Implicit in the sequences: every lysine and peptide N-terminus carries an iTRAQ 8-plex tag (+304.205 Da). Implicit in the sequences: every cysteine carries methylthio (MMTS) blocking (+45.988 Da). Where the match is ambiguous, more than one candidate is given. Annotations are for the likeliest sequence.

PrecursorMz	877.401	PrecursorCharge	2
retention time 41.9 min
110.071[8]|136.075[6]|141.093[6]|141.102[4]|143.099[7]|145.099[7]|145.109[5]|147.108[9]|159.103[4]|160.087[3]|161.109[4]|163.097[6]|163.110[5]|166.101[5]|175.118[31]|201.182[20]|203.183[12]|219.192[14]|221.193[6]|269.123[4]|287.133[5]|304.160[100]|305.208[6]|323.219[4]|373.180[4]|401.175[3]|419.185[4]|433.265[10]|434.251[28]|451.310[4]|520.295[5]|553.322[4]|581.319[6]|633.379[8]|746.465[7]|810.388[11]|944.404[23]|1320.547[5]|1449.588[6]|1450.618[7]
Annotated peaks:
mz,ion
175.12,y1 +R
304.16,y2 +E
419.19,y3 +N(+0.98)
944.40,y8
1320.55,y12
434.25,b1 +E
581.32,b2 +F
810.39,b5 +GGN(+0.98)
1450.62,b11
287.13,y2-NH3
401.18,y3-H2O
553.32,a2
305.21,intact tag
Sequence: EFGGN(+0.98)GFFSSN(+0.98)ER [98%]
Calculated mass: 1752.7898 Da
Explained intensity: 56%
Precursor neutral mass: 1752.787 Da
Order not shown by the fragments: G3-N5, G6-S10

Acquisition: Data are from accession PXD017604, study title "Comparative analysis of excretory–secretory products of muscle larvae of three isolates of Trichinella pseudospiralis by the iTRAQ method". Sample origin: Trichinella pseudospiralis. The sample: material: excretory-secretory products of muscle larvae; time: muscle larva stage; isolates mixed: USA, Australia, Russia (2 channels each). Cleaved with trypsin. The instrument in this experiment was Q Exactive.